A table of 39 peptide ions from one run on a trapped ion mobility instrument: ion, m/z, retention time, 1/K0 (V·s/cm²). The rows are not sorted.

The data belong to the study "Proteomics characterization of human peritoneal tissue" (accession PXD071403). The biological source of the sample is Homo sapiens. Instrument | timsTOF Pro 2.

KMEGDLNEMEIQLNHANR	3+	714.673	20.1	0.954
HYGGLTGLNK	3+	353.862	9.2	0.682
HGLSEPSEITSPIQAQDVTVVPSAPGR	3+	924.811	26.6	0.967
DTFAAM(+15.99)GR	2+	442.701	7.3	0.772
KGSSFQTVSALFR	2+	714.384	24.8	0.980
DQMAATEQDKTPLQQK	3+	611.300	10.0	0.816
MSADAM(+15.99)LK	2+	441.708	7.7	0.774
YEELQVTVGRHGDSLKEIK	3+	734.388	15.6	0.946
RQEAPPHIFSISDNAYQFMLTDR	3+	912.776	31.4	0.976
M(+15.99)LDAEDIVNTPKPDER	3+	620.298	17.9	0.878
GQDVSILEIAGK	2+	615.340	25.2	0.901
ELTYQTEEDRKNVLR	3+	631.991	11.5	0.847
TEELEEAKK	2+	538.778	4.7	0.838
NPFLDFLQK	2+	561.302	33.8	0.858
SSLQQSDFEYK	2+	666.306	15.5	0.929
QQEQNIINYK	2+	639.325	13.0	0.928
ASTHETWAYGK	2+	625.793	9.0	0.913
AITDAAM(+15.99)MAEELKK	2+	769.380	19.9	1.068
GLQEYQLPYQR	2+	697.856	21.2	0.956
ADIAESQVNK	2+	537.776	7.1	0.828
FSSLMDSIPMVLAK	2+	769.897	35.5	0.998
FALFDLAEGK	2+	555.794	33.1	0.857
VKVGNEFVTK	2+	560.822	9.8	0.896
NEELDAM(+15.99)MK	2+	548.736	10.2	0.851
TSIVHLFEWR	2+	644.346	29.7	0.944
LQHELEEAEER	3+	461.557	9.4	0.762
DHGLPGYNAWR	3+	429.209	18.6	0.722
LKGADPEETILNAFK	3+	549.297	30.7	0.769
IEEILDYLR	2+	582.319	31.9	0.888
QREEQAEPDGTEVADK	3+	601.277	6.5	0.787
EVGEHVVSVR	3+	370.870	8.3	0.746
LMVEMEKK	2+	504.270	9.1	0.842
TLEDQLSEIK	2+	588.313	24.2	0.912
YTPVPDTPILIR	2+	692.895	25.8	0.952
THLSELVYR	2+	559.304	14.1	0.883
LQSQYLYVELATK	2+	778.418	27.4	1.006
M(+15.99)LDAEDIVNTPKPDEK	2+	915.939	17.4	1.098
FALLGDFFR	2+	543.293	37.2	0.852
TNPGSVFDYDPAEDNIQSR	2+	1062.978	25.7	1.133